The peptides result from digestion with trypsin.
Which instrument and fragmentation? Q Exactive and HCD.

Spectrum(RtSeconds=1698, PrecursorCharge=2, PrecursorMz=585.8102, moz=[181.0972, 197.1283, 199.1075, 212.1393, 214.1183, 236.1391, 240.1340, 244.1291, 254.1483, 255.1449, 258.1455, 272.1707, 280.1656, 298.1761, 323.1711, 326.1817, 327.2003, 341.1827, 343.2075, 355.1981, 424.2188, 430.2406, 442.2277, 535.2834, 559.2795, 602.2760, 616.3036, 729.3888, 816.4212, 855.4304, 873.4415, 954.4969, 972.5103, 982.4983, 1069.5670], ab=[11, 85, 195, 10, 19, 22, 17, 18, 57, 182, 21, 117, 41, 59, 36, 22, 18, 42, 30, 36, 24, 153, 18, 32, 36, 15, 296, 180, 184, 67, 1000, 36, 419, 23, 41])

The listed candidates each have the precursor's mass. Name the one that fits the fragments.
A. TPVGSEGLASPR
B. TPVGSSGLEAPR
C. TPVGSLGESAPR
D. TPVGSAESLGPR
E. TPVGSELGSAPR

Option C. Match counts for b and y ions: 12 for A, 12 for B, 15 for C, 11 for D and 13 for E.

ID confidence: high
Fragment assignments: {"181.10": "b2-H2O", "197.13": "internal PV", "199.11": "b2", "240.13": "internal GSL-H2O", "244.13": "internal VGS", "254.15": "internal PVG", "255.14": "y2-NH3", "258.15": "internal GSL", "272.17": "y2", "280.17": "b3-H2O", "298.18": "b3", "326.18": "y3-NH3", "327.20": "a4", "341.18": "internal PVGS", "343.21": "y3", "355.20": "b4", "424.22": "b5-H2O", "430.24": "y4", "442.23": "b5", "535.28": "y11^2", "559.28": "y5", "616.30": "y6", "729.39": "y7", "816.42": "y8", "855.43": "y9-H2O", "873.44": "y9", "954.50": "y10-H2O", "972.51": "y10", "1069.57": "y11"}